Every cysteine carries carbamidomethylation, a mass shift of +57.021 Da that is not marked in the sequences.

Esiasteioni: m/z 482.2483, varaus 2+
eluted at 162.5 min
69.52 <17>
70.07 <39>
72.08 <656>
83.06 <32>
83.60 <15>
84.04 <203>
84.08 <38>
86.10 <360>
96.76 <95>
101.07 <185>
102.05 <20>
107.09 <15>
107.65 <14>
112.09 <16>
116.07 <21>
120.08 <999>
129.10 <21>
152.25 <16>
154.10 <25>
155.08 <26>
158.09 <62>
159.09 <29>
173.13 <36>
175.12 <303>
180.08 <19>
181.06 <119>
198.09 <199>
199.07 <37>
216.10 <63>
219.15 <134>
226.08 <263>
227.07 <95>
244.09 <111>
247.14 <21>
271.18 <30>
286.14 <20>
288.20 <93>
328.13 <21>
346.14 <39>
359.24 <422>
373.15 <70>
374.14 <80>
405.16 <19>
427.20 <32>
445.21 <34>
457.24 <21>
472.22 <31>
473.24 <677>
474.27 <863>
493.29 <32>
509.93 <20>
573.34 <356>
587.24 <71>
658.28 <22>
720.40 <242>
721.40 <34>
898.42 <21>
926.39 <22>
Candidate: QDFVDALR (99%)
Mods: none
Chemical formula: C42H66N12O14
Theoretical neutral mass: 962.4821 Da
Error: -0.1 ppm
Intensity explained: 85%
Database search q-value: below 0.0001
Protein match: Metallo-beta-lactamase domain-containing protein (TRIADDRAFT_37642, B3RTI2)
Precursor neutral mass: 962.482 Da
Interpreted peaks: 120.08 F immonium; 474.27 y4; 473.24 prec-H2O++; 72.08 V immonium; 359.24 y3; 86.10 L/I immonium; 573.34 y5; 175.12 y1; 226.08 b2-H2O; 720.40 y6; 84.04 Q-NH3 immonium; 101.07 a1; 219.15 int(FV-CO); 244.09 b2; 227.07 b2-NH3; 288.20 y2; 374.14 b3-NH3; 587.24 b5-H2O; 373.15 b3-H2O; 216.10 a2; 158.09 y1-NH3; 472.22 b4-H2O; 271.18 y2-NH3; 658.28 b6-H2O; 247.14 int(FV); 457.24 y4-NH3; 112.09 R-NH3 immonium

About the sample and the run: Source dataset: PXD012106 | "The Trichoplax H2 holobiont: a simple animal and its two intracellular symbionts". Species sampled: Trichoplax sp. H2. Proteins were proteolysed with trypsin. The peptide ions were fragmented by HCD; the mass spectrometer was Q Exactive.